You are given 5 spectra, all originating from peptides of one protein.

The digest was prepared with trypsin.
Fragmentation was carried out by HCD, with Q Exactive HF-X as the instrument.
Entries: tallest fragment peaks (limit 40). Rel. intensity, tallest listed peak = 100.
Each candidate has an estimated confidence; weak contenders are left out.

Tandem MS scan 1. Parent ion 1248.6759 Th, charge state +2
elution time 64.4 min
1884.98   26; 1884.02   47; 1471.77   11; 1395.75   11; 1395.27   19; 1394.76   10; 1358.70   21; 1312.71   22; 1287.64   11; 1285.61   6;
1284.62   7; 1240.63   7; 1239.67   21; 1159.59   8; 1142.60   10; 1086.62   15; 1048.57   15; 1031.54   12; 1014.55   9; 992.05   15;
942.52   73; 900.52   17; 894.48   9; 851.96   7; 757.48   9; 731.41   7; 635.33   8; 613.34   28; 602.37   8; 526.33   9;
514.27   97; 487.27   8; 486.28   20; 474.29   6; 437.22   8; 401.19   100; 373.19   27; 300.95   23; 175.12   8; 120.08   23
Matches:
* (pyro)-QAAFLVPTTILAQQHYESLVQR: fairly high, 90%
Annotated peaks:
* 120.08 = imm(F)
* 175.12 = y1
* 373.19 = a4
* 401.19 = b4
* 486.28 = a5
* 514.27 = b5
* 526.33 = internal PTTIL
* 602.37 = y5
* 613.34 = b6
* 731.41 = y6
* 894.48 = y7
* 942.52 = y16++
* 992.05 = y17++
* 1031.54 = y8
* 1048.57 = y18++
* 1159.59 = y9
* 1239.67 = precursor-H2O++
* 1287.64 = y10
* 1358.70 = y11
* 1471.77 = y12
* 1884.02 = y16

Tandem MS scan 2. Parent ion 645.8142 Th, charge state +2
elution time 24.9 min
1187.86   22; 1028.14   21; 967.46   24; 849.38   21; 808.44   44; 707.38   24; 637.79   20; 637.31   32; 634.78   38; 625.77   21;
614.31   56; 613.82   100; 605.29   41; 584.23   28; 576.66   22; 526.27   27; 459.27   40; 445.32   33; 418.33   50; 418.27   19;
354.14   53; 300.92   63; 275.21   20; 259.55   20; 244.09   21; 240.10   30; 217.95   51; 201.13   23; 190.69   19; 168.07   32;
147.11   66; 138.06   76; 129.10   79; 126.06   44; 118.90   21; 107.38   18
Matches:
* (pyro)-QQNETM(ox)DGLKK: high, 99%
Annotated peaks:
* 129.10 = y1-H2O
* 147.11 = y1
* 240.10 = b2
* 275.21 = y2
* 354.14 = b3
* 445.32 = y4
* 526.27 = y9++
* 584.23 = b5
* 637.31 = precursor-NH3++
* 707.38 = y6
* 808.44 = y7

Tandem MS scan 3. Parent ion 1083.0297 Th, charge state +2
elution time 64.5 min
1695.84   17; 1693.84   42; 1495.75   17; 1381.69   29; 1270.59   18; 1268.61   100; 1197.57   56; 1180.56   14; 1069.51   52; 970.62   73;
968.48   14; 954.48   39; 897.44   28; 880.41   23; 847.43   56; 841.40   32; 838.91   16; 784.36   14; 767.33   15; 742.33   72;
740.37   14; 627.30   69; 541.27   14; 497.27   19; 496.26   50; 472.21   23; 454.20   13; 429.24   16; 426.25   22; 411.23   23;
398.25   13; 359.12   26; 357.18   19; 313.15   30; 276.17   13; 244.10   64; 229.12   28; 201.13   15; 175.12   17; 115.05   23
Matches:
* GGELDPTNLAQDLVDMGYTR: high, 99%
Annotated peaks:
* 115.05 = b2
* 175.12 = y1
* 201.13 = internal LD-CO
* 229.12 = internal LD
* 244.10 = b3
* 276.17 = y2
* 313.15 = internal PTN
* 357.18 = b4
* 454.20 = b5-H2O
* 472.21 = b5
* 496.26 = y4
* 627.30 = y5
* 742.33 = y6
* 767.33 = b8-NH3
* 784.36 = b8
* 838.91 = y15-NH3++
* 841.40 = y7
* 847.43 = y15++
* 880.41 = b9-NH3
* 897.44 = b9
* 954.48 = y8
* 968.48 = b10
* 1069.51 = y9
* 1197.57 = y10
* 1268.61 = y11
* 1381.69 = y12
* 1495.75 = y13
* 1693.84 = y15

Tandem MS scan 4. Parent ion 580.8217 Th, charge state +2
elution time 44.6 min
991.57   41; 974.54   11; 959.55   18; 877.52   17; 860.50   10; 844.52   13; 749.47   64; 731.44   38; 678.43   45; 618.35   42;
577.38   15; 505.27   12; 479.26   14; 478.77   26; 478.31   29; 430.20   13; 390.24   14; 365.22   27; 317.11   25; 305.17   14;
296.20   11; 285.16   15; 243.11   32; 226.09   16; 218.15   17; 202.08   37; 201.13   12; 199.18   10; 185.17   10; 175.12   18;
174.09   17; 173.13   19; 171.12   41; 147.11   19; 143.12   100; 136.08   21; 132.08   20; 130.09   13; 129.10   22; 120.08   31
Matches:
* NSDLILDAATK: high, 98%
Annotated peaks:
* 129.10 = y1-H2O
* 130.09 = y1-NH3
* 147.11 = y1
* 174.09 = a2
* 202.08 = b2
* 317.11 = b3
* 390.24 = y4
* 430.20 = b4
* 505.27 = y5
* 618.35 = y6
* 731.44 = y7
* 844.52 = y8
* 959.55 = y9
Probable co-eluting peptide: AVNQATVLFAK (2+, m/z 581.35): b2 171.12, y2 218.15, b3 285.16, y3 365.22, y4 478.31, y5 577.38, y6 678.43, y7 749.47, y8 877.52, y9 991.57

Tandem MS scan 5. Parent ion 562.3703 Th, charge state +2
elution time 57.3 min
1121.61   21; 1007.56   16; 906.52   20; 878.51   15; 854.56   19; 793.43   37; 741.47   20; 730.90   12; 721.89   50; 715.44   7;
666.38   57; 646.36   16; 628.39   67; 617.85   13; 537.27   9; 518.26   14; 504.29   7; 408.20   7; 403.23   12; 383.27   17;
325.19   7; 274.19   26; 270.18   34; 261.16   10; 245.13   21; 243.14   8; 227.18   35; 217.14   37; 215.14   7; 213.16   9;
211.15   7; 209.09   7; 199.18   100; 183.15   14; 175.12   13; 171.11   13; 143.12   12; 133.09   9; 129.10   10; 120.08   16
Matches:
* GIVIIPLSGVR: high, 99%
Annotated peaks:
* 143.12 = a2
* 171.11 = b2
* 175.12 = y1
* 270.18 = b3
* 274.19 = y2
* 383.27 = b4
* 628.39 = y6
* 741.47 = y7
* 854.56 = y8
Probable co-eluting peptide: LIEPLNTLFKDEVR (3+, m/z 562.99): b2 227.18, y3 403.23, y4 518.26, y5 646.36, y6 793.43, y7 906.52, y8 1007.56, y9 1121.61

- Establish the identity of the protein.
  Transcription-repair-coupling factor (mfd, A0AAW9JMN0, Carnobacterium maltaromaticum).

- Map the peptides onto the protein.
  GIVIIPLSGVR (115-125), GGELDPTNLAQDLVDMGYTR (144-163), NSDLILDAATK (249-259), QAAFLVPTTILAQQHYESLVQR (672-693), QQNETMDGLKK (712-722).

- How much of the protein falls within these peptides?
  A total of 75 of 1177 residues (6%).